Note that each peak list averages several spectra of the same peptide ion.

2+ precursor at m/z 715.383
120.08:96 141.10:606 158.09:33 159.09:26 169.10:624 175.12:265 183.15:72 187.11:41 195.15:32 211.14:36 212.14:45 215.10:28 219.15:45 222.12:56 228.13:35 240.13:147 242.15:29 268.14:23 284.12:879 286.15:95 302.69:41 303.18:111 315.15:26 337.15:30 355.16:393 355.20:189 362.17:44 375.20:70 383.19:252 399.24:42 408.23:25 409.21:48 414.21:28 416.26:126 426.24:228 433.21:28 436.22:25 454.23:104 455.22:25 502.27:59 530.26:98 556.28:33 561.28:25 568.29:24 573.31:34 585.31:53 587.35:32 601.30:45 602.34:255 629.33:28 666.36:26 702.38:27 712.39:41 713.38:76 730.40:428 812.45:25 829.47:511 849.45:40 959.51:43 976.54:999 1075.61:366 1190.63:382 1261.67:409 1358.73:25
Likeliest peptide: APADVFVQWLQR
Certainty: 99%
Other contenders: none found
Modifications: none; Chemical formula: C67H100N18O17; Intensity explained: 92%; Order taken from the database: none
Peak identities:
175.12 → y1
303.18 → y2
416.26 → y3
602.34 → y4
730.40 → y5
829.47 → y6
976.54 → y7
1075.61 → y8
1190.63 → y9
1261.67 → y10
1358.73 → y11
169.10 → b2
240.13 → b3
355.16 → b4
454.23 → b5
601.30 → b6
158.09 → y1-NH3
286.15 → y2-NH3
399.24 → y3-NH3
585.31 → y4-NH3
713.38 → y5-NH3
812.45 → y6-NH3
959.51 → y7-NH3
222.12 → b3-H2O
337.15 → b4-H2O
436.22 → b5-H2O
141.10 → a2
212.14 → a3
426.24 → a5
573.31 → a6
187.11 → DV-CO internal
215.10 → DV internal
228.13 → VQ internal
242.15 → LQ internal
284.12 → PAD internal
315.15 → QW internal
362.17 → DVF internal
375.20 → FVQ internal
383.19 → PADV internal
414.21 → VQW internal
433.21 → ADVF internal
530.26 → PADVF internal
556.28 → QWLQ internal
561.28 → FVQW internal
629.33 → PADVFV internal
120.08 → immonium F
159.09 → immonium W
455.22 → b5 13C

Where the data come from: The sample was sourced from Escherichia coli. MS2 fragmentation method: HCD.